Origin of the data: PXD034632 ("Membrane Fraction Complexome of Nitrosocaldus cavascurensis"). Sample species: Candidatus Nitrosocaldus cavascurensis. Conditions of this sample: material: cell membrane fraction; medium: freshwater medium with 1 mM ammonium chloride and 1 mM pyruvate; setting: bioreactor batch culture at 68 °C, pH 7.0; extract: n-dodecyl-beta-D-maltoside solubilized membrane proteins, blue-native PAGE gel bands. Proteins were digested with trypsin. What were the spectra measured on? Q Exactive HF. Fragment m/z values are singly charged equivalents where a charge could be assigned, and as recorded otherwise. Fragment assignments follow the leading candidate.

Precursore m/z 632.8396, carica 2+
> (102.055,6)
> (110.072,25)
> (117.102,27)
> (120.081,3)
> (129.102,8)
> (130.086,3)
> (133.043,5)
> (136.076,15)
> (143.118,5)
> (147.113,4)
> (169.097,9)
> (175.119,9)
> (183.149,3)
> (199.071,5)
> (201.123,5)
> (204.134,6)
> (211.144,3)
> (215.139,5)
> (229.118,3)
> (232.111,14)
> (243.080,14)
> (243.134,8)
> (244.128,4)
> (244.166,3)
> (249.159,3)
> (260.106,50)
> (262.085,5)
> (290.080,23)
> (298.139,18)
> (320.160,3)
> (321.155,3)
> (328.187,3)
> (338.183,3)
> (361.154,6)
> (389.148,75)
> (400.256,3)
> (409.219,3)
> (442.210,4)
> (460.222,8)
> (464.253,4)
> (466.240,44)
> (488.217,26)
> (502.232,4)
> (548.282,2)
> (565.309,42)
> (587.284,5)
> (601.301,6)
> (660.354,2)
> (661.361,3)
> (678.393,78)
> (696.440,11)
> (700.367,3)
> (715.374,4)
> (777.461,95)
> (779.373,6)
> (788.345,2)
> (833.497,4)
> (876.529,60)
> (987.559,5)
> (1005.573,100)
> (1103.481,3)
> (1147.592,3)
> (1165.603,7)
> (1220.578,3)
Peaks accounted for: {"y1": 175.119, "y2": 338.183, "y3": 409.219, "y4": 466.240, "y5": 565.309, "y6": 678.393, "y7": 777.461, "y8": 876.529, "y9": 1005.573, "y10": 1165.603, "b2": 260.106, "b3": 389.148, "b4": 488.217, "b5": 587.284, "b6": 700.367, "y2-NH3": 321.155, "y5-NH3": 548.282, "y6-NH3": 661.361, "y9-H2O": 987.559, "y10-H2O": 1147.592, "a2": 232.111, "a3": 361.154, "a4": 460.222, "int(EV-CO)": 201.123, "int(EV)": 229.118, "int(C[Carbamidomethyl]E-CO)": 262.085, "int(C[Carbamidomethyl]E)": 290.080, "int(EVV)": 328.187, "imm E": 102.055, "imm C(cam)": 133.043, "imm Y": 136.076}
Interpretation: VC[Carbamidomethyl]EVVLVGAYR, secure
Modified residues: carbamidomethylation on C2
Formula: C56H93N15O16S
Mass error: +0.1 ppm
Backbone bonds with an ion: 10 of 10
Protein match: Fumarate reductase flavoprotein subunit (frdA, A0A2K5AQ17)
Location: 521-531
Taxon: Candidatus Nitrosocaldus
Order not fixed by the main ion series: none